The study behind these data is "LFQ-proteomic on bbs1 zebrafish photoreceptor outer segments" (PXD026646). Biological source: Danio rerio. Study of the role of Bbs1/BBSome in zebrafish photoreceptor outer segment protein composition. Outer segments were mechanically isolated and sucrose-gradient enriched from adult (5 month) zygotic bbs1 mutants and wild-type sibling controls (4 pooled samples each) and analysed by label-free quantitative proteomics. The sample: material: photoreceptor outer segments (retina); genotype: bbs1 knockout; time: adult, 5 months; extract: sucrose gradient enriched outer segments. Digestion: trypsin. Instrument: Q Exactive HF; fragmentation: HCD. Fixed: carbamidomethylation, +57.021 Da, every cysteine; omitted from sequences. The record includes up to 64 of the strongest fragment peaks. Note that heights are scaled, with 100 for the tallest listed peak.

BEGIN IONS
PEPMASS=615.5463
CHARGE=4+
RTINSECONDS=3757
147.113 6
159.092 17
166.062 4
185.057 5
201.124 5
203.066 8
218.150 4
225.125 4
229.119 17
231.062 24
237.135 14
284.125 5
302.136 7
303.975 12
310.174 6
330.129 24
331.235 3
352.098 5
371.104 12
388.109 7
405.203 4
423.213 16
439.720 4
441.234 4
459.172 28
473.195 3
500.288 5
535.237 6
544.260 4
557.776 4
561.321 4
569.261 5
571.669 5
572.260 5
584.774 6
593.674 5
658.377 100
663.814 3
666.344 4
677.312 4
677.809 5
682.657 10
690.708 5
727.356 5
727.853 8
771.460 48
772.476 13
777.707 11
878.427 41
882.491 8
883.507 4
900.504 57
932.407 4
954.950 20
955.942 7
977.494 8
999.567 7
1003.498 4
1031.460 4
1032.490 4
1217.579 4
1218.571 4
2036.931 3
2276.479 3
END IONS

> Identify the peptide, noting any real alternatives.
GAWVHPEIDNPEHVPDDQIYK (0.99)

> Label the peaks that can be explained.
147.113 -> y1, 159.092 -> imm(W), 310.174 -> y2, 423.213 -> WVH internal, 439.720 -> y7++, 557.776 -> y9++, 569.261 -> PEIDN internal, 666.344 -> y5, 682.657 -> y17+++, 727.853 -> y12++, 777.707 -> y19+++, 878.427 -> y7, 954.950 -> y16++, 977.494 -> y8, 2036.931 -> b18

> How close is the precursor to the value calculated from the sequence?
A theoretical m/z of 615.5461 puts the error at +0.3 ppm.

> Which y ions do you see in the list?
y1, y2, y5, y7, y8, y9, y12, y16, y17 and y19.